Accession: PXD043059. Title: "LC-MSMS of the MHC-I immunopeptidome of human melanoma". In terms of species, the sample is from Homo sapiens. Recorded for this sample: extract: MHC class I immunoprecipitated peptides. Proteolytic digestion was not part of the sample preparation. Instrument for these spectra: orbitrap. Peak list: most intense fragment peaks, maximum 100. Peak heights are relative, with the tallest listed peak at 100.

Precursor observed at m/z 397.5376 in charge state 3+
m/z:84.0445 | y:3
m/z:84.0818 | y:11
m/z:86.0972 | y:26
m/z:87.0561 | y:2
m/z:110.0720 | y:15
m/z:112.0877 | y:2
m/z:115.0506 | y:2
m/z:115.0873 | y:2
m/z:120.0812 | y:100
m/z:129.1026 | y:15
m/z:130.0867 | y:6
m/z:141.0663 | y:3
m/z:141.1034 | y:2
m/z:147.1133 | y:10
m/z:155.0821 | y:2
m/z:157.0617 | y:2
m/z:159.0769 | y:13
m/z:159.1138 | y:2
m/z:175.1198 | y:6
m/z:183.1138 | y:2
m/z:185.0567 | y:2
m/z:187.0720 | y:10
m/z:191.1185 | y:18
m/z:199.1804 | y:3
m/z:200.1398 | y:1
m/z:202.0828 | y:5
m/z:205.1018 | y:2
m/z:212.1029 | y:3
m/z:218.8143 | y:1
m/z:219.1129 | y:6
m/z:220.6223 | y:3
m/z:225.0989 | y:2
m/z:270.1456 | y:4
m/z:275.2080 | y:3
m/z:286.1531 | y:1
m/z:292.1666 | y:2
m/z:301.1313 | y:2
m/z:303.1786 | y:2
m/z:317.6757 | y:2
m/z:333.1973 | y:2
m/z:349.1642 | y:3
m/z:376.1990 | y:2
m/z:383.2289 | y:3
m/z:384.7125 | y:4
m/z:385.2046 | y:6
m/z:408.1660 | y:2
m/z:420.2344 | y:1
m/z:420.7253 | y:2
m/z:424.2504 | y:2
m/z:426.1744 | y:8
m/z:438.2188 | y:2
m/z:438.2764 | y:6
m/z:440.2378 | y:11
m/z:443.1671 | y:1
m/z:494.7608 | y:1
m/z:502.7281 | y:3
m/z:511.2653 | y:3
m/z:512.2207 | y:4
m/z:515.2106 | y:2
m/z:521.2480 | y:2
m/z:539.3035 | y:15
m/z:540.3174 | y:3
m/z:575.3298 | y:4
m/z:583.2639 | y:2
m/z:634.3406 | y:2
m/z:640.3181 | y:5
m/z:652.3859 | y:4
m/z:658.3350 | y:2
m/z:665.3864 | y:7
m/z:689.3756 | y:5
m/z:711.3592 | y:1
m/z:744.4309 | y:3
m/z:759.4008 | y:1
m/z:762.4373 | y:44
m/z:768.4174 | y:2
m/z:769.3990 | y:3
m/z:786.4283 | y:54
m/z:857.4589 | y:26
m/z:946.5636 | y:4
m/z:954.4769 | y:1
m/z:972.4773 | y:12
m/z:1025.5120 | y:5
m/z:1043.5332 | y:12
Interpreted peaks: 147.11: y1+; 275.21: y2+; 438.28: y3+; 575.33: y4+; 689.38: y5+; 786.43: y6+; 857.46: y7+; 1043.53: y9+; 219.11: b2+; 129.10: y1-H2O+; 130.09: y1-NH3+; 769.40: y6-NH3+; 385.20: y6-NH3++; 420.73: y7-NH3++; 954.48: y8-H2O+; 1025.51: y9-H2O+; 191.12: a2+; 159.08: AD-CO internal; 187.07: AD internal; 212.10: PN internal; 292.17: YK internal; 301.13: HY internal; 349.16: PNH internal; 640.32: PNHYK internal; 84.08: immonium K-NH3; 87.06: immonium N; 110.07: immonium H; 120.08: immonium F
Top candidate: FADAPNHYKK
Estimated confidence: 99%
Mods: none
Formula: C55H79N15O15
Calculated monoisotopic mass: 1189.5880 Da
Mass error: +2.5 ppm
Explained intensity: 60%
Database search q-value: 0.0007
Protein: TBC1 domain family member 22A (TBC1D22A, Q8WUA7)
Taxon: Homo sapiens
Neutral mass: 1189.591 Da
Order not shown by the fragments: none